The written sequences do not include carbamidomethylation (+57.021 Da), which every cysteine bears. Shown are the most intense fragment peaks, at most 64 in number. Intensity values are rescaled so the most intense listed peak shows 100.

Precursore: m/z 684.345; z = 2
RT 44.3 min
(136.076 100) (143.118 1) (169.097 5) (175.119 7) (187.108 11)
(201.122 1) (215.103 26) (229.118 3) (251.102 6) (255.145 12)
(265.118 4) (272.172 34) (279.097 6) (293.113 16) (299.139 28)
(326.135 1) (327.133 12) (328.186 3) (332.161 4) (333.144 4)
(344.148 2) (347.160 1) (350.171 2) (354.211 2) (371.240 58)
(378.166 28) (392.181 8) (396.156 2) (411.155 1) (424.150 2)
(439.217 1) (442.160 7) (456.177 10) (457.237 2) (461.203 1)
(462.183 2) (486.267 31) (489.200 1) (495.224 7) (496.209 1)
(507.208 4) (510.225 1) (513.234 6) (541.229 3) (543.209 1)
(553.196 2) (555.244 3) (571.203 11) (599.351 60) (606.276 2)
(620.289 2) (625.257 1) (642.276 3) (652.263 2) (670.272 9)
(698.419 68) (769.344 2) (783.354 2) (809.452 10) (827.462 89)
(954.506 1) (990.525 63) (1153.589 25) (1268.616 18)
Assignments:
ion	m/z
y1 +R	175.119
y2 +P	272.172
y3 +V	371.240
y4 +D	486.267
y5 +L	599.351
y6 +V	698.419
y7 +E	827.462
y8 +Y	990.525
y9 +Y	1153.589
y10 +D	1268.616
b2 +VD	215.103
b3 +Y	378.166
b4 +Y	541.229
b5 +E	670.272
b6 +V	769.344
y2-NH3	255.145
y3-NH3	354.211
y7-H2O	809.452
b5-H2O	652.263
a2	187.108
a3	350.171
a4	513.234
a5	642.276
EV-CO internal	201.122
EV internal	229.118
DY-CO internal	251.102
YE-CO internal	265.118
DY internal	279.097
YE internal	293.113
YY-CO internal	299.139
YY internal	327.133
VLD internal	328.186
YEV internal	392.181
DYY internal	442.160
YYE internal	456.177
YYEV internal	555.244
DYYE internal	571.203
Y immonium	136.076
Putative peptide: VDYYEVLDVPR [high]
Explained intensity: 94%
Cleavages seen: 10 of 10
Order not shown by the fragments: none

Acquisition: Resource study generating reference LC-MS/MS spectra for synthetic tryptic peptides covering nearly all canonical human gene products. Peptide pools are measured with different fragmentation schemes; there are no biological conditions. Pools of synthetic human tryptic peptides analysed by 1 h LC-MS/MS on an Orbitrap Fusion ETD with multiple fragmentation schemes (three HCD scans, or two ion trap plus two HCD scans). Sample details: run type: standard. Fragmentation technique: HCD. Sample: chemically synthesised peptides.